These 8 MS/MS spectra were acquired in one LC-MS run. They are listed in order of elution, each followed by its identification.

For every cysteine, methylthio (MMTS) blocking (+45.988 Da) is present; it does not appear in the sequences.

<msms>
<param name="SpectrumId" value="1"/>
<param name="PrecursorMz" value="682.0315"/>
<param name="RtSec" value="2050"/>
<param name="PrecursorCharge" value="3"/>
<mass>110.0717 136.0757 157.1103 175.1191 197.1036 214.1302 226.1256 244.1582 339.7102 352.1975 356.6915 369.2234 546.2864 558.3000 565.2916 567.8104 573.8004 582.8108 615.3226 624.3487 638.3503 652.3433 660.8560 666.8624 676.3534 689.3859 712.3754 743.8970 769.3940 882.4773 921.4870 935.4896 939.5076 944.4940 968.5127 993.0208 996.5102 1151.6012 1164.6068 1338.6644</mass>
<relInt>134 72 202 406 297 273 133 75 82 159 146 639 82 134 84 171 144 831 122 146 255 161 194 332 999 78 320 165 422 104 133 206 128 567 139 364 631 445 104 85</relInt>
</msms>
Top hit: RPGRPAAPGSGSALGPGPGSAAR [high, 90%]
Fragment annotation: [(175.1191, "y(1)"), (558.3000, "y(6)"), (615.3226, "y(7)"), (712.3754, "y(8)"), (356.6915, "y(8)++"), (769.3940, "y(9)"), (882.4773, "y(10)"), (1338.6644, "y(16)"), (944.4940, "y(22)++"), (546.2864, "b(12)++"), (638.3503, "b(14)++"), (666.8624, "b(15)++"), (743.8970, "b(17)++"), (935.4896, "b(22)++"), (157.1103, "y(1)-H2O"), (689.3859, "b(7)-NH3"), (676.3534, "prec-NH3+++"), (214.1302, "int. GR")]

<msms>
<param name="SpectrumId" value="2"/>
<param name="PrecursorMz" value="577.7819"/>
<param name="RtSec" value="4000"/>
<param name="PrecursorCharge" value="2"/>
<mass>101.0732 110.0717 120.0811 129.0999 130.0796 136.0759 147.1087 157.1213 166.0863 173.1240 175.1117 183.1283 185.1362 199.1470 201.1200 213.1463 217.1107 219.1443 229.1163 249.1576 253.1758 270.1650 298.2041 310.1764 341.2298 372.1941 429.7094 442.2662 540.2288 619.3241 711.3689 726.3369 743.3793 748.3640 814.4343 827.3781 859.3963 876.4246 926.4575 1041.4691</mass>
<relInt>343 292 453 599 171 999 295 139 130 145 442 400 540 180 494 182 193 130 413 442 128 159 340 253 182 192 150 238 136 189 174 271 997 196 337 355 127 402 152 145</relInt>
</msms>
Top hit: LDVTSVDDYK [very high, 99%]
Fragment annotation: [(310.1764, "y(2)"), (540.2288, "y(4)"), (726.3369, "y(6)"), (827.3781, "y(7)"), (926.4575, "y(8)"), (1041.4691, "y(9)"), (229.1163, "b(2)"), (201.1200, "a(2)"), (136.0759, "imm. Y")]

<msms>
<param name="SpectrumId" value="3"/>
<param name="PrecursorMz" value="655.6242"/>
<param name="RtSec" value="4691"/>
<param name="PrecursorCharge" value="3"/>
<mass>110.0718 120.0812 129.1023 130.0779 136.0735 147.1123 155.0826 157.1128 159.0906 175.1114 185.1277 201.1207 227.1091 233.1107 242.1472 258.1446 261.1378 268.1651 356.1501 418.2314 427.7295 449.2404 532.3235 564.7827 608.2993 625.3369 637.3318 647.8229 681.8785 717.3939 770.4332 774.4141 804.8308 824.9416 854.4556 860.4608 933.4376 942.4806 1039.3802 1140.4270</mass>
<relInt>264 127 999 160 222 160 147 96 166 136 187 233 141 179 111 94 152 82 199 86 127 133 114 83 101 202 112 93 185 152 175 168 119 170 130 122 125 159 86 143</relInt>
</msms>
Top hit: EVKPEEITCSEHCLQK [high, 90%]
Fragment annotation: [(147.1123, "y(1)"), (1039.3802, "y(8)"), (1140.4270, "y(9)"), (804.8308, "y(13)++"), (129.1023, "y(1)-H2O"), (258.1446, "y(2)-NH3"), (201.1207, "a(2)"), (110.0718, "imm. H")]

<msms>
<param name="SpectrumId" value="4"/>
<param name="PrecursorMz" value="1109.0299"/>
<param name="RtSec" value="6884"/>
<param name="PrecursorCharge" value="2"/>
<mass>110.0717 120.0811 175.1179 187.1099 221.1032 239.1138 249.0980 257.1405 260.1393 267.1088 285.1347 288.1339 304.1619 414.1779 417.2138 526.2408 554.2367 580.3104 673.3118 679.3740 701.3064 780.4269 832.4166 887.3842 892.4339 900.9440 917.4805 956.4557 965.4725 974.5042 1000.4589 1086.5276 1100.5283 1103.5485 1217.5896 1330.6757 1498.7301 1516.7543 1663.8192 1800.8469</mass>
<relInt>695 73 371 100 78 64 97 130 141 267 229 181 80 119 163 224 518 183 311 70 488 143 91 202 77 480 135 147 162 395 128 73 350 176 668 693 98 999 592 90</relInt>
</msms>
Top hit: TWEHFWLNEGHTVYLER [very high, 99%]
Fragment annotation: [(175.1179, "y(1)"), (304.1619, "y(2)"), (580.3104, "y(4)"), (679.3740, "y(5)"), (780.4269, "y(6)"), (917.4805, "y(7)"), (974.5042, "y(8)"), (1103.5485, "y(9)"), (1217.5896, "y(10)"), (1330.6757, "y(11)"), (1516.7543, "y(12)"), (1663.8192, "y(13)"), (832.4166, "y(13)++"), (900.9440, "y(14)++"), (965.4725, "y(15)++"), (288.1339, "b(2)"), (554.2367, "b(4)"), (701.3064, "b(5)"), (887.3842, "b(6)"), (1000.4589, "b(7)"), (1086.5276, "y(9)-NH3"), (1498.7301, "y(12)-H2O"), (892.4339, "y(14)-NH3++"), (956.4557, "y(15)-H2O++"), (260.1393, "a(2)"), (526.2408, "a(4)"), (673.3118, "a(5)"), (1100.5283, "prec-NH3++"), (221.1032, "int. HT-H2O"), (239.1138, "int. HT"), (249.0980, "int. EH-H2O"), (257.1405, "int. HF-CO"), (267.1088, "int. EH"), (285.1347, "int. HF"), (414.1779, "int. EHF"), (110.0717, "imm. H"), (120.0811, "imm. F")]

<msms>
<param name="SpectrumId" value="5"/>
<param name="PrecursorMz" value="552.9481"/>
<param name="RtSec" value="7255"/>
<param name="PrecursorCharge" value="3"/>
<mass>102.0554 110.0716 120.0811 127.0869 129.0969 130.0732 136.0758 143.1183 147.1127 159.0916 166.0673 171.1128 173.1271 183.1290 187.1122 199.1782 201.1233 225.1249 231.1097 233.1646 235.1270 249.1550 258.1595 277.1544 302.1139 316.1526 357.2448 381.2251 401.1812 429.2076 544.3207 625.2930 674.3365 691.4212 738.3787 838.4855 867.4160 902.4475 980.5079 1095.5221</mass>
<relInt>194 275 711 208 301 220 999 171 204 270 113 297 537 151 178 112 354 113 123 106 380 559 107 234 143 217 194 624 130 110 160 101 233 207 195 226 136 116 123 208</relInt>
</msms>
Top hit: LYVWDLEIEDPHK [very high, 99%]
Fragment annotation: [(147.1127, "y(1)"), (381.2251, "y(3)"), (625.2930, "y(5)"), (738.3787, "y(6)"), (867.4160, "y(7)"), (980.5079, "y(8)"), (1095.5221, "y(9)"), (277.1544, "b(2)"), (249.1550, "a(2)"), (401.1812, "int. VWD"), (102.0554, "imm. E"), (110.0716, "imm. H"), (136.0758, "imm. Y"), (159.0916, "imm. W")]

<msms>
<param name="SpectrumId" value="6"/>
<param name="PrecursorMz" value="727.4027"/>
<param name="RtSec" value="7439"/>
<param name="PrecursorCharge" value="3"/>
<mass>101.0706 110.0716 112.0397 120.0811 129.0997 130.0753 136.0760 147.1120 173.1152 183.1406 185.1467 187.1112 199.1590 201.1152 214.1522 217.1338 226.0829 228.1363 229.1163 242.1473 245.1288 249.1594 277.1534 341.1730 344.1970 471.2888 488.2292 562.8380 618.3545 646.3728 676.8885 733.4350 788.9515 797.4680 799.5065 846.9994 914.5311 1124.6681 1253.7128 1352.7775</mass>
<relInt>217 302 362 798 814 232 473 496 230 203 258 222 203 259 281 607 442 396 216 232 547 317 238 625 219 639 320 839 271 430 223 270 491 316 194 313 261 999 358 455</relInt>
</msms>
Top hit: [Acetyl]-SNPFVQIVEPLDAKEPVKK [very high, 99%]
Fragment annotation: [(147.1120, "y(1)"), (799.5065, "y(7)"), (914.5311, "y(8)"), (1124.6681, "y(10)"), (562.8380, "y(10)++"), (1253.7128, "y(11)"), (1352.7775, "y(12)"), (676.8885, "y(12)++"), (733.4350, "y(13)++"), (797.4680, "y(14)++"), (846.9994, "y(15)++"), (646.3728, "y(17)+++"), (618.3545, "y(11)-H2O++"), (788.9515, "y(14)-NH3++"), (226.0829, "b(2)-H2O"), (217.1338, "int. PF-CO"), (228.1363, "int. VQ"), (229.1163, "int. VE"), (245.1288, "int. PF"), (344.1970, "int. PFV"), (101.0706, "imm. Q"), (120.0811, "imm. F")]

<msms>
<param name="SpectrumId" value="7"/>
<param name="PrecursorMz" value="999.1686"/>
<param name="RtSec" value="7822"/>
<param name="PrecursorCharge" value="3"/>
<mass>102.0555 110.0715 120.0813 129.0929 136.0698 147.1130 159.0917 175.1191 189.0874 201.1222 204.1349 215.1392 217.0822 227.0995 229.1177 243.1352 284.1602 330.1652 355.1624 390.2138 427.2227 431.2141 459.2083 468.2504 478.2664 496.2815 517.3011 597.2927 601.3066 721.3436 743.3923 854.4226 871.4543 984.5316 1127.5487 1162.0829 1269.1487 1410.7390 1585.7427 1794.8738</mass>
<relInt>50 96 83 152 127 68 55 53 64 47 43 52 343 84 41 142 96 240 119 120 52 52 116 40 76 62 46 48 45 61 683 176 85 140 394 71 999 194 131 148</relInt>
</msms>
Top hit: TDLEPEAFRPNLSDPSELLQPEQIEK [high, 90%]
Fragment annotation: [(147.1130, "y(1)"), (517.3011, "y(4)"), (743.3923, "y(6)"), (871.4543, "y(7)"), (984.5316, "y(8)"), (1410.7390, "y(12)"), (1269.1487, "y(22)++"), (217.0822, "b(2)"), (330.1652, "b(3)"), (459.2083, "b(4)"), (1585.7427, "b(14)"), (854.4226, "y(7)-NH3"), (427.2227, "y(7)-H2O++"), (189.0874, "a(2)"), (431.2141, "a(4)"), (201.1222, "int. LS"), (215.1392, "int. LE-CO"), (229.1177, "int. DL"), (243.1352, "int. LE"), (355.1624, "int. QPE"), (601.3066, "int. PEAFR"), (102.0555, "imm. E"), (120.0813, "imm. F")]

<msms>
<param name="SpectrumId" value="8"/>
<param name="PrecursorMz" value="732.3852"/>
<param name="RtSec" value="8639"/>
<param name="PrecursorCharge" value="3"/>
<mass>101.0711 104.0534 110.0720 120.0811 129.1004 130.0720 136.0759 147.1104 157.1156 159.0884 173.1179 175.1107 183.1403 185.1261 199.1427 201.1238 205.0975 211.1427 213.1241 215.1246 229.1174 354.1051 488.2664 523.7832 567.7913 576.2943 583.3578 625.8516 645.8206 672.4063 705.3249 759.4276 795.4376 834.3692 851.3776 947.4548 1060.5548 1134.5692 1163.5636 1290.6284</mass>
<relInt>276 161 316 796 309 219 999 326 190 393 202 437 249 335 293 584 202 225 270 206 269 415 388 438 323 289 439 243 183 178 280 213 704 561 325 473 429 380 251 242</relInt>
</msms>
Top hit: RLEALPDPTAALLEEWQSR [high, 90%]
Fragment annotation: [(576.2943, "y(4)"), (705.3249, "y(5)"), (834.3692, "y(6)"), (947.4548, "y(7)"), (1060.5548, "y(8)"), (583.3578, "b(5)"), (795.4376, "b(7)"), (488.2664, "b(9)-H2O++"), (523.7832, "b(10)-H2O++"), (101.0711, "imm. Q")]

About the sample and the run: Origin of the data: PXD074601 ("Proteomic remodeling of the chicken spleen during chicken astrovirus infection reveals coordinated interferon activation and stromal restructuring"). Origin (species): Gallus gallus. Proteins were proteolysed with trypsin. The instrument used was Q Exactive.